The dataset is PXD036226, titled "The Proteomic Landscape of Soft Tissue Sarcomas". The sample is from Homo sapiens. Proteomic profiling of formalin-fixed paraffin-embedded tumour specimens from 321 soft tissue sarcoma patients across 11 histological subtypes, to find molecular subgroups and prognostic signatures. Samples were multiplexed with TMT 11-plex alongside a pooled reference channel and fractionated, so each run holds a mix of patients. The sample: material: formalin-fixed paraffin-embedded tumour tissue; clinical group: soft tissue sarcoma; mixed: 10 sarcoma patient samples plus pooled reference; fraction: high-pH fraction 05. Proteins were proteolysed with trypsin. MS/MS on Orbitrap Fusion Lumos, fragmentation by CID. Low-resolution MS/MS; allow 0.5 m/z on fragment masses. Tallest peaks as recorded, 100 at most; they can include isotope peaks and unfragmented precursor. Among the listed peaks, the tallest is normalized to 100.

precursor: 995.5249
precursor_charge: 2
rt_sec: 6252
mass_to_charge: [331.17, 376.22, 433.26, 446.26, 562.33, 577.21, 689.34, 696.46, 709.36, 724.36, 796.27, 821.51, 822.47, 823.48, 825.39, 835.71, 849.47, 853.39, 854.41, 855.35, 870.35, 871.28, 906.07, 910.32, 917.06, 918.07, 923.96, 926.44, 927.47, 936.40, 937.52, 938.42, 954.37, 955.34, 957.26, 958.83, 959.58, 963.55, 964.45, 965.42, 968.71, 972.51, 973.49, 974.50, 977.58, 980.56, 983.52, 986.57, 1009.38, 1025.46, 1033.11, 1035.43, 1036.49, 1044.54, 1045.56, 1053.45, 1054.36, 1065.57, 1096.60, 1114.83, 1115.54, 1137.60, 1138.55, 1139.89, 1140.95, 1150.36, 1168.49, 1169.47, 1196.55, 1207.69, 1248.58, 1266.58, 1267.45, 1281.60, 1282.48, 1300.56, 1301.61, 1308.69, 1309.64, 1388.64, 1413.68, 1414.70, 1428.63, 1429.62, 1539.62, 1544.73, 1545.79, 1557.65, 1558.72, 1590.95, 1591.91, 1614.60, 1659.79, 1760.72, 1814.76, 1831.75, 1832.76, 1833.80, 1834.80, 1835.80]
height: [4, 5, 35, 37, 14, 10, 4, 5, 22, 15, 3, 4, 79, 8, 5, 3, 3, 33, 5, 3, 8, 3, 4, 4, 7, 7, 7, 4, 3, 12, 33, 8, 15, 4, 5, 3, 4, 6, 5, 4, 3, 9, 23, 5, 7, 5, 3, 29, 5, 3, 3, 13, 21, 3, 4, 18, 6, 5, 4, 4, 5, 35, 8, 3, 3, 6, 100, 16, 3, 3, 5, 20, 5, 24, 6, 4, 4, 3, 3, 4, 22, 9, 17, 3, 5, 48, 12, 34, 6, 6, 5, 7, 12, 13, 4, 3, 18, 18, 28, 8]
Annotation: 331.17 (b_1), 376.22 (y_1), 433.26 (y_2), 446.26 (b_2), 562.33 (y_3), 577.21 (b_3), 709.36 (y_4), 724.36 (b_4), 822.47 (y_5), 823.48 (y_5 iso1), 825.39 (a_5), 853.39 (b_5), 854.41 (b_5 iso1), 926.44 (a_6), 936.40 (b_6-18), 937.52 (y_6), 938.42 (y_6 iso1), 954.37 (b_6), 955.34 (b_6 iso1), 986.57 (precursor-18^2+), 1025.46 (a_7), 1035.43 (b_7-18), 1036.49 (y_7 or b_7-17), 1053.45 (b_7), 1054.36 (b_7 iso1), 1137.60 (y_8), 1138.55 (y_8 iso1), 1168.49 (b_8), 1169.47 (b_8 iso1), 1248.58 (y_9-18), 1266.58 (y_9), 1267.45 (y_9 iso1), 1281.60 (b_9), 1282.48 (b_9 iso1), 1413.68 (y_10), 1414.70 (y_10 iso1), 1428.63 (b_10), 1429.62 (b_10 iso1), 1539.62 (b_11-18), 1544.73 (y_11), 1545.79 (y_11 iso1), 1557.65 (b_11), 1558.72 (b_11 iso1), 1614.60 (b_12), 1659.79 (y_12)
Candidate sequences:
  (tmt)-TDMFQ(deam)TVDLFEGK(tmt) (0.99)
Modifications: a TMT 6/10/11-plex tag on the N-terminus, deamidation on Q5 and a TMT 6/10/11-plex tag on K13
Formula: C84[13C]8H142N16[15N]2O28S
Theoretical neutral mass: 1989.0171 Da
Bonds covered: 12 of 12
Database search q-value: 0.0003
From protein: Transgelin (TAGLN, Q01995)
Location: 109-121
Species: Homo sapiens
Neutral mass: 1989.035 Da